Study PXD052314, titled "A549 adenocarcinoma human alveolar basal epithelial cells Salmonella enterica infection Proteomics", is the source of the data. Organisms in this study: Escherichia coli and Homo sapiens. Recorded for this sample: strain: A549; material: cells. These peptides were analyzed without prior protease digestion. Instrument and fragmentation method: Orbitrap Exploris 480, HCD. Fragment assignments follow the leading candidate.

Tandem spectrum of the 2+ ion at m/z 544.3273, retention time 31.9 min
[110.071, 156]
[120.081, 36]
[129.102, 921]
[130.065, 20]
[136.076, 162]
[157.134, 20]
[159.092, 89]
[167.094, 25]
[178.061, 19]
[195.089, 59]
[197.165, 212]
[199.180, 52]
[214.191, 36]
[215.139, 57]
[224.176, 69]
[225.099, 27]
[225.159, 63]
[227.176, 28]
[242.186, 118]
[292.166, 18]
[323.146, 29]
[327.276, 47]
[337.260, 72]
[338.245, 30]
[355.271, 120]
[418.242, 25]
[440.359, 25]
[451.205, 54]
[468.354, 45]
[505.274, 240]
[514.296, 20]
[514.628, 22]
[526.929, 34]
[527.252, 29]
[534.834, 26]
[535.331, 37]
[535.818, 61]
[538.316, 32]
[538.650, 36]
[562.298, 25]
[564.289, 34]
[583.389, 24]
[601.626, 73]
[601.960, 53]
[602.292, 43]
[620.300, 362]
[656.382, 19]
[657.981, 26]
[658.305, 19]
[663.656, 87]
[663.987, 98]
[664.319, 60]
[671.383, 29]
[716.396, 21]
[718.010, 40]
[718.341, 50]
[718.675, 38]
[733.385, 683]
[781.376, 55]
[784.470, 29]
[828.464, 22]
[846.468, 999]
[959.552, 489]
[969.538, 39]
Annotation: y8 846.468 | y7 733.385 | y9 959.552 | y6 620.300 | y5 505.274 | b3 355.271 | b2 242.186 | b3-H2O 337.260 | b2-H2O 224.176 | b2-NH3 225.159 | p-NH3²⁺ 535.818 | int(LI-CO) 199.180 | a3 327.276 | b4 468.354 | y6-H2O 602.292 | a2 214.191 | b3-NH3 338.245 | int(LI) 227.176 | a4 440.359 | y4 418.242 | y8-H2O 828.464
Ranking:
- KLILDSARAT - 99%
Modifications: none | Molecular formula: C47H86N14O15 | Intensity explained: 55% | Backbone bonds with an ion: 6 of 9 | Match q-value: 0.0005 | Source protein: Transketolase (TKT, P29401) | Position in protein: 543-552